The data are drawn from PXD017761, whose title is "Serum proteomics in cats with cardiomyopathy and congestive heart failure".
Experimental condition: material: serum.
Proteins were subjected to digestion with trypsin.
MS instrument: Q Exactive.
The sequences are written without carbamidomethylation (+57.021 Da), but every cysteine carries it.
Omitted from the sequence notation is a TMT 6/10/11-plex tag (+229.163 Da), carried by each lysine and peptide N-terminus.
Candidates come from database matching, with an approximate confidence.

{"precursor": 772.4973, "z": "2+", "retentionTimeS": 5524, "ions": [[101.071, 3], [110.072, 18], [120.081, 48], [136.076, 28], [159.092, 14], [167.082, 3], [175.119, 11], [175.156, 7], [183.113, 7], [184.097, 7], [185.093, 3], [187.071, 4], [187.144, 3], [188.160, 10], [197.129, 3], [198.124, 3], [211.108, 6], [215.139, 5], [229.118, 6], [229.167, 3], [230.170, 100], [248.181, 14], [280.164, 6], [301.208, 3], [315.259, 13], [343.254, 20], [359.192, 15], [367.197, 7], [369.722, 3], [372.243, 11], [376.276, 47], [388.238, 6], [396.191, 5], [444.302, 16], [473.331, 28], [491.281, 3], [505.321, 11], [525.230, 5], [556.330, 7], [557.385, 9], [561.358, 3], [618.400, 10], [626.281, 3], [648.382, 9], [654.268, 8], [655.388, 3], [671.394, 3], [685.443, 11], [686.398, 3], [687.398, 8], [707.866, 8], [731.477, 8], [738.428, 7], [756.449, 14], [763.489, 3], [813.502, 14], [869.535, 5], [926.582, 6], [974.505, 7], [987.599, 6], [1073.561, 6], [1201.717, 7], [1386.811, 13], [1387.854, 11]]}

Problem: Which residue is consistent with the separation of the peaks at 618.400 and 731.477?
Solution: Here the gap is 113.077, a match for leucine or isoleucine (L/I) with its residue mass of 113.084.

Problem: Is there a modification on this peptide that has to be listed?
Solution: No, there is none to report.

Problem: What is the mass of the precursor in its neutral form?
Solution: Using (m/z − 1.00728) × 2, the mass is 1542.980 Da.

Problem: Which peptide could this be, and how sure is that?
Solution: LTIQQLLEK
Match confidence: 0.99

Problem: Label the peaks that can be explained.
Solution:
m/z 101.07: immonium Q
m/z 230.17: whole tag
m/z 315.26: a1
m/z 343.25: b1
m/z 376.28: y1
m/z 444.30: b2
m/z 505.32: y2
m/z 557.39: b3
m/z 618.40: y3
m/z 685.44: b4
m/z 731.48: y4
m/z 763.49: precursor-H2O++
m/z 813.50: b5
m/z 926.58: b6
m/z 987.60: y6
m/z 1201.72: y8

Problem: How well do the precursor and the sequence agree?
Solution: Expected m/z 772.4948; deviation +3.2 ppm.

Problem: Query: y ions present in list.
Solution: y1, y2, y3, y4, y6 and y8.

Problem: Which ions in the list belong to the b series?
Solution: b1, b2, b3, b4, b5 and b6.

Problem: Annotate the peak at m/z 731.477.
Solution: The ion y4 accounts for m/z 731.477: the last 4 residues (LLEK), charge 1+.